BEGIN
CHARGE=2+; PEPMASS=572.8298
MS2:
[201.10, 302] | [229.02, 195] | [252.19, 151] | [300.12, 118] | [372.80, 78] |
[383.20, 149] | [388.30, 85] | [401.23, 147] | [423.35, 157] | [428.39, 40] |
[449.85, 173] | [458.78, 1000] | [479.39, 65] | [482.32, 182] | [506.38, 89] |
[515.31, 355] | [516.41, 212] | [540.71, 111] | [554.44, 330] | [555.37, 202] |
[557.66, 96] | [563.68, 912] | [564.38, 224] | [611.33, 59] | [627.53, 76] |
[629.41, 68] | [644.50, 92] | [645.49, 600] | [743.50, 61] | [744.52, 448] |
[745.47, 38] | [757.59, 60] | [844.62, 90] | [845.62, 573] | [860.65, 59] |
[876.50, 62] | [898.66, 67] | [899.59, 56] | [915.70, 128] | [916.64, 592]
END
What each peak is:
| m/z | ion |
|---|---|
| 201.10 | a2 |
| 252.19 | y2 |
| 300.12 | b3 |
| 372.80 | y6 2+ |
| 383.20 | b4-H2O |
| 388.30 | y3 |
| 401.23 | b4 |
| 423.35 | y7 2+ |
| 449.85 | y8-H2O 2+ |
| 458.78 | y8 2+ |
| 482.32 | b5-H2O |
| 506.38 | y9-H2O 2+ |
| 515.31 | y9 2+ |
| 516.41 | y4 |
| 563.68 | p-H2O 2+ |
| 611.33 | b6-H2O |
| 627.53 | y5-H2O |
| 629.41 | b6 |
| 645.49 | y5 |
| 744.52 | y6 |
| 745.47 | y6 iso1 |
| 757.59 | b7 |
| 845.62 | y7 |
| 876.50 | b8-NH3 |
| 898.66 | y8-H2O |
| 916.64 | y8 |
Proposed sequence: DIATVEQK[Label:13C(6)15N(2)]PK[Label:13C(6)15N(2)] [99%]
PTMs: a heavy SILAC label on K8 and a heavy SILAC label on K10 | Formula: C37[13C]12H85N9[15N]4O17 | Calculated mass: 1143.6470 Da | Error: -1.7 ppm | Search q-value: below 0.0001 | Source protein: Translation initiation factor IF-3 (infC, A6QHL4) | Residues: 150-159 | Protein's organism: Staphylococcus aureus | Measured neutral mass: 1143.645 Da | Order not fixed by the main ion series: P9-K10

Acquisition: The sample was obtained from Staphylococcus aureus subsp. aureus str. Newman. Experimental condition: strain: Newman; material: cells; medium: chemically defined medium without methionine; treatment: methionine addition after methionine deprivation; dose: 10 mM methionine. The protein sample was treated with trypsin for digestion. Fragment m/z values are accurate only to about 0.5.